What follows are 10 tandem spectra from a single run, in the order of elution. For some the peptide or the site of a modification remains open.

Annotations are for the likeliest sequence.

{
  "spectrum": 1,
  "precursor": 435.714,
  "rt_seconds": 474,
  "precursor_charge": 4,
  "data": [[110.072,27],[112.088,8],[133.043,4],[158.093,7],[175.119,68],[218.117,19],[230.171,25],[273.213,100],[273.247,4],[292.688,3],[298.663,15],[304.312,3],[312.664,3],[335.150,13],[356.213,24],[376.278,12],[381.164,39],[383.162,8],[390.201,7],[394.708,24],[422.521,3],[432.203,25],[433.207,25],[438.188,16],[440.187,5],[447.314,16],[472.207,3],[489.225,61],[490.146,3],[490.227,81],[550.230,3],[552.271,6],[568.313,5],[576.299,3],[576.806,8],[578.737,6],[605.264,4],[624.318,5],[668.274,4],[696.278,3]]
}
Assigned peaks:
| m/z | ion |
|---|---|
| 110.07 | imm. H |
| 133.04 | imm. C(cam) |
| 230.17 | whole tag |
| 292.69 | y3++ |
| 312.66 | b3++ |
| 376.28 | y1 |
| 390.20 | b1 |
| 447.31 | y2 |
| 550.23 | b7++ |
| 578.74 | b8++ |
| 624.32 | b3 |
Call: [+229.1629]-C[+57.0215]PHC[+57.0215]GEEGHAK[+229.1629] (probable, 90%)
Order taken from the database: P2-H3, C4-E7

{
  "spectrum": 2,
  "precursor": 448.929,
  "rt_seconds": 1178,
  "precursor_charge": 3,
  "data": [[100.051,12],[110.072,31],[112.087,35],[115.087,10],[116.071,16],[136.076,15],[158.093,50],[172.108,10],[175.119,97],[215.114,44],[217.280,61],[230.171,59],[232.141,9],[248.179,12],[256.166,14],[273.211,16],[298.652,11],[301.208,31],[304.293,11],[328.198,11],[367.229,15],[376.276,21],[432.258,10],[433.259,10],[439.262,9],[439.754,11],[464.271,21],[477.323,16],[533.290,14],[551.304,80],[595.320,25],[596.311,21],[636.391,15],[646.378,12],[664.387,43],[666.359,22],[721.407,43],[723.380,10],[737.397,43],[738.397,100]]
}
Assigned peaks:
| m/z | ion |
|---|---|
| 110.07 | imm. H |
| 230.17 | whole tag |
| 367.23 | b1 |
| 376.28 | y1 |
| 477.32 | y2 |
| 737.40 | y4 |
Call: [+229.1629]-HLQEMTK[+229.1629] (probable, 90%)
Order taken from the database: L2-Q3, E4-M5

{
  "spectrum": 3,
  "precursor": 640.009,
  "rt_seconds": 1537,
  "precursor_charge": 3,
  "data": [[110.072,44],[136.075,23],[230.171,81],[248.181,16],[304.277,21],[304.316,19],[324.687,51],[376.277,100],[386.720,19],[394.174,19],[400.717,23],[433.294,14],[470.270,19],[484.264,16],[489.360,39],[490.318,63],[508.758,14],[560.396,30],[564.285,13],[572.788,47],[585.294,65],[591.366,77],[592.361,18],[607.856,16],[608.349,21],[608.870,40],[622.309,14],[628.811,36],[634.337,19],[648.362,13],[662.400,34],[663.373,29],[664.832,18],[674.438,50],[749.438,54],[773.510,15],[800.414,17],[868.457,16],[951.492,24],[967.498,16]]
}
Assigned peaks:
| m/z | ion |
|---|---|
| 136.08 | imm. Y |
| 230.17 | whole tag |
| 324.69 | b3++ |
| 376.28 | y1 |
| 484.26 | b6++ |
| 490.32 | y2 |
| 585.29 | b8++ |
| 591.37 | y3 |
| 628.81 | b9++ |
| 634.34 | precursor-NH3+++ |
| 648.36 | b3 |
| 662.40 | y4 |
| 749.44 | y5 |
| 868.46 | b5 |
| 951.49 | y7 |
Call: [+229.1629]-RFDGYVSDSATNK[+229.1629] (confident, 99%)
Order taken from the database: R1-D3, G4-Y5, S7-D8

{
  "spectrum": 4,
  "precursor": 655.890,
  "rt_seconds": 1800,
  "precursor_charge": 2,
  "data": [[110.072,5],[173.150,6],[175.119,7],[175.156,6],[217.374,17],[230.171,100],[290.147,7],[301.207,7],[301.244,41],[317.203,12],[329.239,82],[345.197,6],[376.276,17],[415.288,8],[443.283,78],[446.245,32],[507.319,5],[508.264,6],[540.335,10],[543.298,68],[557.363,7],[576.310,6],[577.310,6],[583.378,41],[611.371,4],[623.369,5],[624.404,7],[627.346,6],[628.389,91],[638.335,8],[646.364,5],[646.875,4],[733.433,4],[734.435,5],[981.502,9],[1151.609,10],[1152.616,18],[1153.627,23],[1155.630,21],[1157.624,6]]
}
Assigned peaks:
| m/z | ion |
|---|---|
| 230.17 | whole tag |
| 301.21 | b1 |
| 376.28 | y1 |
| 624.40 | y3 |
| 646.88 | precursor-H2O++ |
Call: [+229.1629]-AGETVTFK[+229.1629] (possible, 55%) / [+229.1629]-ALRM[+15.9949]SMK[+229.1629] (unlikely, 10%) / anything else (unlikely, 35%)

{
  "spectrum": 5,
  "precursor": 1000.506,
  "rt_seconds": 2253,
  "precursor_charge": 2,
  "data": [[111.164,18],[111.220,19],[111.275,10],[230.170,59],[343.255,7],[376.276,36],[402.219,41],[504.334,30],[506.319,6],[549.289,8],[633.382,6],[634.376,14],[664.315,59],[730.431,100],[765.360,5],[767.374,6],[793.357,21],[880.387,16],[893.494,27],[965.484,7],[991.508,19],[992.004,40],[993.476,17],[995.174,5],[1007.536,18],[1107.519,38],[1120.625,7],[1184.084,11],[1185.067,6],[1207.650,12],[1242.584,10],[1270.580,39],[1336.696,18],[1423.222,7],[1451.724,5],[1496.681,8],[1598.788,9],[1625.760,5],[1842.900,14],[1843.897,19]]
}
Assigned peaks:
| m/z | ion |
|---|---|
| 230.17 | whole tag |
| 376.28 | y1 |
| 402.22 | b2 |
| 504.33 | y2 |
| 549.29 | b3 |
| 633.38 | y3 |
| 664.32 | b4 |
| 730.43 | y4 |
| 765.36 | a5 |
| 793.36 | b5 |
| 880.39 | b6 |
| 893.49 | y5 |
| 965.48 | a7 |
| 991.51 | precursor-H2O++ |
| 992.00 | precursor-H2O++ isotope |
| 993.48 | b7 |
| 1007.54 | y6 |
| 1107.52 | b8 |
| 1120.63 | y7 |
| 1207.65 | y8 |
| 1242.58 | a9 |
| 1270.58 | b9 |
| 1336.70 | y9 |
| 1451.72 | y10 |
| 1496.68 | b11 |
| 1598.79 | y11 |
Call: [+229.1629]-GDFDESLNYPEQK[+229.1629] (confident, 99%)
Order taken from the database: G1-D2

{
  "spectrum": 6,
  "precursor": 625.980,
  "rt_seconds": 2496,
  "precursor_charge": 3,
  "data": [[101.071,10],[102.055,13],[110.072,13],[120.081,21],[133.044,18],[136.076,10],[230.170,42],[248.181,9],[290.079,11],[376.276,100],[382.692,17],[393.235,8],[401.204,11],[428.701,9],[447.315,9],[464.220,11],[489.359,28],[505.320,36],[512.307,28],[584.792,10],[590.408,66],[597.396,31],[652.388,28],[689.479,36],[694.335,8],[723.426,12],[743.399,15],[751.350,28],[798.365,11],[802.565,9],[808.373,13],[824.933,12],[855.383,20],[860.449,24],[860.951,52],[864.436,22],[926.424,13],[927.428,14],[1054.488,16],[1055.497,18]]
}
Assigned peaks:
| m/z | ion |
|---|---|
| 102.06 | imm. E |
| 120.08 | imm. F |
| 133.04 | imm. C(cam) |
| 136.08 | imm. Y |
| 230.17 | whole tag |
| 376.28 | y1 |
| 393.24 | b1 |
| 505.32 | y2 |
| 652.39 | y3 |
| 723.43 | y4 |
| 751.35 | b5 |
| 864.44 | b6 |
Call: [+229.1629]-YEGDGIC[+57.0215]EAFEK[+229.1629] (confident, 99%)
Order taken from the database: E2-G5, C7-E8

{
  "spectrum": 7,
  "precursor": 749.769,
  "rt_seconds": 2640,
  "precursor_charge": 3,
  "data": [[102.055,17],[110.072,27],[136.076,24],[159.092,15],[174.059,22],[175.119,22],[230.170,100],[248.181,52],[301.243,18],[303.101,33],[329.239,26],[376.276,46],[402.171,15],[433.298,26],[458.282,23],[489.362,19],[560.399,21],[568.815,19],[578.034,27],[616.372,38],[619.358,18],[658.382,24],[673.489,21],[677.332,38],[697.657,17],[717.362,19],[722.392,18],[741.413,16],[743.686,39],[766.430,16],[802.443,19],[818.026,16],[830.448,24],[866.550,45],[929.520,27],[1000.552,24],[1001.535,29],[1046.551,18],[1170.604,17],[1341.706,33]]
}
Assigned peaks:
| m/z | ion |
|---|---|
| 102.06 | imm. E |
| 110.07 | imm. H |
| 174.06 | b1 |
| 230.17 | whole tag |
| 303.10 | b2 |
| 376.28 | y1 |
| 402.17 | b3 |
| 489.36 | y2 |
| 560.40 | y3 |
| 673.49 | y4 |
| 818.03 | y10++ |
| 866.55 | y11++ |
Call: [+42.0106]-MEVNPPK[+229.1629]QEHLLALK[+229.1629] (confident, 99%)
Order taken from the database: P6-L11

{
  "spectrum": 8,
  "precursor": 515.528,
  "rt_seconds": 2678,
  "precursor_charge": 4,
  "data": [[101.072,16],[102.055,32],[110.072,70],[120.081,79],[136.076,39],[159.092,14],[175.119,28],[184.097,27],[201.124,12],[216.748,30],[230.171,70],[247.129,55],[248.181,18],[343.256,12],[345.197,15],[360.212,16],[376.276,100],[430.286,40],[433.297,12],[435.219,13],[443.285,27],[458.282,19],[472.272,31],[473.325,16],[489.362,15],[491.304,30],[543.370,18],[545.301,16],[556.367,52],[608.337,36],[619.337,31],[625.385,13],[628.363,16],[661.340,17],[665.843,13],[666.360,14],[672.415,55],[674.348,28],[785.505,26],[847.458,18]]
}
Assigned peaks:
| m/z | ion |
|---|---|
| 102.06 | imm. E |
| 175.12 | y1 |
| 230.17 | whole tag |
| 443.29 | b3 |
| 545.30 | y5 |
| 556.37 | b4 |
| 674.35 | y6 |
Call: [+229.1629]-GVGIISEGNETVEDIAAR (probable, 90%)
Order taken from the database: G1-G3, I5-V12, D14-A17

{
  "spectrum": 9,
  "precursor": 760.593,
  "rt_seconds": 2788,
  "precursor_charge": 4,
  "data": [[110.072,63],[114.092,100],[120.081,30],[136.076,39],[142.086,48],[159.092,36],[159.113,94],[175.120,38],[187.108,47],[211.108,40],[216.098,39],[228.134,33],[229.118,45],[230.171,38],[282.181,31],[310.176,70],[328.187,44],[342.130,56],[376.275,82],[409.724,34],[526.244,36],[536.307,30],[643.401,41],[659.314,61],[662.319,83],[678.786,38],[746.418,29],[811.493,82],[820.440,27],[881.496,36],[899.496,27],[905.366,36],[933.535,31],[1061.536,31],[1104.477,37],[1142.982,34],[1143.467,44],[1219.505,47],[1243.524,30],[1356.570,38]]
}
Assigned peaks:
| m/z | ion |
|---|---|
| 110.07 | imm. H |
| 114.09 | a1 |
| 136.08 | imm. Y |
| 142.09 | b1 |
| 159.11 | int(SV-CO) |
| 175.12 | y1 |
| 187.11 | int(SV) |
| 211.11 | b2-H2O |
| 216.10 | int(NT) |
| 228.13 | int(IN) |
| 229.12 | b2 |
| 310.18 | b3-H2O |
| 328.19 | b3 |
| 659.31 | y5 |
| 678.79 | y11++ |
| 1104.48 | y9 |
| 1219.51 | y10 |
| 1356.57 | y11 |
Call: [+42.0106]-VSVINTVDTSHEDMIHDAQMDYYGTR (probable, 90%)
Order taken from the database: I4-I15, A18-D21, Y22-T25

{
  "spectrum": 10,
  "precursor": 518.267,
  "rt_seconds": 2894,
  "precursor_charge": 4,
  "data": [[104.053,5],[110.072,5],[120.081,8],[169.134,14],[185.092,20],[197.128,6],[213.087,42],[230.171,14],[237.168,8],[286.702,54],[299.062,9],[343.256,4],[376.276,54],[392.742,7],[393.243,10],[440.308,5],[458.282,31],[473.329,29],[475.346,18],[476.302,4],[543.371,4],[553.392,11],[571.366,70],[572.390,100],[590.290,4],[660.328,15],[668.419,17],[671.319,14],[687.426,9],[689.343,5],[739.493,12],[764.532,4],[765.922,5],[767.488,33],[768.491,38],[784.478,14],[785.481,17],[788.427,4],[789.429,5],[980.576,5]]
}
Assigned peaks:
| m/z | ion |
|---|---|
| 104.05 | imm. M |
| 110.07 | imm. H |
| 120.08 | imm. F |
| 230.17 | whole tag |
| 237.17 | y2++ |
| 376.28 | y1 |
| 473.33 | y2 |
| 476.30 | b2 |
| 660.33 | b9++ |
Call: [+229.1629]-VFITDDFHDM[+15.9949]MPK[+229.1629] (possible, 50%) / [+229.1629]-VFITDDFHDMM[+15.9949]PK[+229.1629] (possible, 40%)

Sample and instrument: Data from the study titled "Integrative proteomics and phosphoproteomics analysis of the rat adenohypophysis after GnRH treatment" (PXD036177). Sample origin: Rattus norvegicus. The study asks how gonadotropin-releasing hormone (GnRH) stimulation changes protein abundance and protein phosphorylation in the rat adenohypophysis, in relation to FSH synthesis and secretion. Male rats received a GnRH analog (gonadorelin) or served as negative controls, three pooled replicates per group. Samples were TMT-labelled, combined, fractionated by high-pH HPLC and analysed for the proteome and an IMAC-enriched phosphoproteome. Sample conditions: material: adenohypophysis; multiplexed conditions: negative control and GnRH (gonadorelin) treated. The enzyme used for digestion was trypsin. Precursors were fragmented using HCD; instrument: Q Exactive HF.